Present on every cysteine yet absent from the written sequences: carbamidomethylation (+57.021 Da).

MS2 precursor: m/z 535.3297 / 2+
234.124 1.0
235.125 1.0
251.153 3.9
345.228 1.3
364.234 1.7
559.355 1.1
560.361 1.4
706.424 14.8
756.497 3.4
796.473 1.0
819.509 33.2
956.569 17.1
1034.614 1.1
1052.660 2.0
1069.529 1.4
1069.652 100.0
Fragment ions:
| m/z | ion |
|---|---|
| 345.228 | y3 |
| 559.355 | y4 |
| 706.424 | y5 |
| 819.509 | y6 |
| 956.569 | y7 |
| 251.153 | b2 |
| 364.234 | b3 |
| 796.473 | b6 |
| 1069.652 | precursor |
ID: LHLFK(hib)AVR, 90%
Modifications: hydroxyisobutyrylation on K5
Share of listed intensity explained: 94%
From protein: Probable arginine--tRNA ligase, mitochondrial (Rars2, Q3U186)
Protein positions: 553-560
Taxon: Mus musculus
Observed mass: 1068.645 Da
Order not fixed by the main ion series: V7-R8

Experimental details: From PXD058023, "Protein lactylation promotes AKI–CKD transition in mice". Organism of origin: Mus musculus. Sample conditions: material: kidney. Digest: trypsin. Spectra were acquired on timsTOF Pro. Note that fragments of known charge are reported as if singly charged.